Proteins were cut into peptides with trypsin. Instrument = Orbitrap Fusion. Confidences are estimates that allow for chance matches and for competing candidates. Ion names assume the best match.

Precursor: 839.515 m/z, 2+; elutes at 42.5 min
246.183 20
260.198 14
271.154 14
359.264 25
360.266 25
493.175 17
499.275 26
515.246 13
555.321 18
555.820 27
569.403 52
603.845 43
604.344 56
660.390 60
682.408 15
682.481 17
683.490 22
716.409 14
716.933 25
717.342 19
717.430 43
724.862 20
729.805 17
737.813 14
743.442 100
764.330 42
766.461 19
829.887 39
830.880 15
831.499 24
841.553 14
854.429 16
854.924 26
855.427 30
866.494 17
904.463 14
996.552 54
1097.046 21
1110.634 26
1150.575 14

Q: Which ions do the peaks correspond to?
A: 246.183 y2 +VK, 359.264 y3 +L, 569.403 y5 +PL, 682.481 y6 +L, 271.154 b2 +RN, 996.552 b9, 555.321 b10(2+) +L, 603.845 b11(2+) +P, 660.390 b12(2+) +L, 716.933 b13(2+) +L, 766.461 b14(2+) +V, 604.344 b11(2+) 13C, 717.430 b13(2+) 13C

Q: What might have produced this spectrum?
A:
* RNPLLSSIDLPLLVK | high, 99%

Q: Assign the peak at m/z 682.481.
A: That peak, m/z 682.481, is y6: the last 6 residues (LPLLVK), charge 1+.

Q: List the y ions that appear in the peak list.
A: y2, y3, y5 and y6.

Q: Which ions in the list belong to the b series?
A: b2, b9, b10, b11, b12, b13 and b14.